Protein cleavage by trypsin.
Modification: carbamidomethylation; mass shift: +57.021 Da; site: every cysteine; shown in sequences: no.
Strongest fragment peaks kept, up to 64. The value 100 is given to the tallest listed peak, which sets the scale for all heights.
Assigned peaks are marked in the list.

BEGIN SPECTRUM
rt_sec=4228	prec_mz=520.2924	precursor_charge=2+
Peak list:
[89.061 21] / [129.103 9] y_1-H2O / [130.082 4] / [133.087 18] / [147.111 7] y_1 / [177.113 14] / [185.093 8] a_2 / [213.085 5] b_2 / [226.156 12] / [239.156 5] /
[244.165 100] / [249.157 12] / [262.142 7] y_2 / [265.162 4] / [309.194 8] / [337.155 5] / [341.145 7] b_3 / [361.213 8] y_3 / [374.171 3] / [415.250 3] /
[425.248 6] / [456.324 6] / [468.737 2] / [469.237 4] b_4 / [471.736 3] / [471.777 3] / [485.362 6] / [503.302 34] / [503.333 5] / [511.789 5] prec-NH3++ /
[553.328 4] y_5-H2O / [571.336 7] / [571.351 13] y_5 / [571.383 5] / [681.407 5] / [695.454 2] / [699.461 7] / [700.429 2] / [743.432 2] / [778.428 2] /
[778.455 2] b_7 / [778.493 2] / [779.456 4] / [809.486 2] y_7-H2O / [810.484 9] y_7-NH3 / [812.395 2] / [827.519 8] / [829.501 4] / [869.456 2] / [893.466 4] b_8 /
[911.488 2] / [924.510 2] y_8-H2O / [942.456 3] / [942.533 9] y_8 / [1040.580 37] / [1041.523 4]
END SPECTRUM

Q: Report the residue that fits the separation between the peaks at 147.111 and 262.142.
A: That is a gap of 115.031, so it matches aspartate (D) (residue mass 115.027).

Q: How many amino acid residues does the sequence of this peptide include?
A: A total of 9 residues.

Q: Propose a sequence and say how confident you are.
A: PDQKPIVDK
Confidence: 99%

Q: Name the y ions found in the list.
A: y1, y2, y3, y5 and y8.

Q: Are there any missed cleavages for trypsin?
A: None were missed.

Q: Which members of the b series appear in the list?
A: b2, b3, b4, b7 and b8.

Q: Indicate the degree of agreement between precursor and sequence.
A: By calculation the m/z is 520.2928, which means an error of -0.7 ppm.